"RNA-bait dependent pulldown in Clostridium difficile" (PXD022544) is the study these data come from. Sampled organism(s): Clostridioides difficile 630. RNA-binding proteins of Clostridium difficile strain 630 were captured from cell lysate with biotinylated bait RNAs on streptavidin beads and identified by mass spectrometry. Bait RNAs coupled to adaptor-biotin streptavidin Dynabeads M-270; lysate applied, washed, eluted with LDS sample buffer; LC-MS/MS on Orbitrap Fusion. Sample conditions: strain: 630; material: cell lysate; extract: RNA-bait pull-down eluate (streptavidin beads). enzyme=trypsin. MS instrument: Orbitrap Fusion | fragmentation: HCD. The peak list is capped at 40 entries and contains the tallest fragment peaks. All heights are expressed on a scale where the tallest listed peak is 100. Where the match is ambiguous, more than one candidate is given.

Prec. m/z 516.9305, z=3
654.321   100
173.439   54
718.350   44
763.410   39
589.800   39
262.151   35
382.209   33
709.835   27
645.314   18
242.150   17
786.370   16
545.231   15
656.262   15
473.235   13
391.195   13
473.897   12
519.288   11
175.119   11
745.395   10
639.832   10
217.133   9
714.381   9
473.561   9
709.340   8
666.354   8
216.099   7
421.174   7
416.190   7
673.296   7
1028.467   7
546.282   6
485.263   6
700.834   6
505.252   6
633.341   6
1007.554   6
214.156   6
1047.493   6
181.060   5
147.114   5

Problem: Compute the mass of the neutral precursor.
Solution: The m/z less the proton mass (1.00728), all multiplied by 3, is 1547.770 Da.

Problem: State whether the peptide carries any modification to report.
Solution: Negative.

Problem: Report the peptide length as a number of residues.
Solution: Length: 13 residues.

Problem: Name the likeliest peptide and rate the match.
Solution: LQESGRDPFKESR - 99%

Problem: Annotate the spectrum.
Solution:
| m/z | ion |
|---|---|
| 175.119 | y1 |
| 262.151 | y2 |
| 391.195 | y3 |
| 519.288 | y4 |
| 666.354 | y5 |
| 763.410 | y6 |
| 382.209 | y6^2 |
| 546.282 | y9^2 |
| 589.800 | y10^2 |
| 654.321 | y11^2 |
| 718.350 | y12^2 |
| 242.150 | b2 |
| 786.370 | b7 |
| 745.395 | y6-18 |
| 645.314 | y11-18^2 |
| 709.340 | y12-18^2 |
| 709.835 | y12-17^2 |
| 214.156 | a2 |
| 416.190 | int. SGRD |